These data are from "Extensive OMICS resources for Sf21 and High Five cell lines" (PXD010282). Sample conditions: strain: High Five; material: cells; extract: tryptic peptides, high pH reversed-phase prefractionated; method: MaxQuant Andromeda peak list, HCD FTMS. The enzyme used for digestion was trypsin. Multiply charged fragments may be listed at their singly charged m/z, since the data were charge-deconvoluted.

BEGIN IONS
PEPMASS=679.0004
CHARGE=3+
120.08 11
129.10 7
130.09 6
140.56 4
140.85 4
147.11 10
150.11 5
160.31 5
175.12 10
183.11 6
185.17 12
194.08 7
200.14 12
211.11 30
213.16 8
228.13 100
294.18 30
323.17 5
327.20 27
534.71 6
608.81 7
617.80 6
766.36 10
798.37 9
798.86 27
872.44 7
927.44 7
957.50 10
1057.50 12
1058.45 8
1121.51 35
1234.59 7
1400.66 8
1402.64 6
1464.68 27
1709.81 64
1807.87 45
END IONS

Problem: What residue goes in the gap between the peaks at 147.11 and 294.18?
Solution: The gap amounts to 147.07; the matching residue is phenylalanine (F) at residue mass 147.07.

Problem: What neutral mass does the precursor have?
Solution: 2033.979 Da, from (m/z − 1.00728) × 3.

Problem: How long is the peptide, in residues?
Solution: It contains 17 residues.

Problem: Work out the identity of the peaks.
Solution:
mz,ion
147.11,y1
294.18,y2
1121.51,y9
1234.59,y10
617.80,y10++
1464.68,y12
798.37,y13++
1807.87,y15
228.13,b2
327.20,b3
129.10,y1-H2O
130.09,y1-NH3
1057.50,y9-CH4SO
766.36,y13-CH4SO++
211.11,b2-NH3
200.14,a2
185.17,internal VI-CO
213.16,internal VI
120.08,immonium F

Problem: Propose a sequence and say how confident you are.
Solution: VQVIMTELGHM(ox)EDEIFK
Probability: 0.99

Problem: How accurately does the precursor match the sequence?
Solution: -0.4 ppm, based on a calculated m/z of 679.0007.

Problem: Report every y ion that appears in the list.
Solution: y1, y2, y9, y10, y12, y13 and y15.

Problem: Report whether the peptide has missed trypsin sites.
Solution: No site was missed.

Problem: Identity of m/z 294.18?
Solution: m/z 294.18 = y2; the last 2 residues (FK), charge 1+.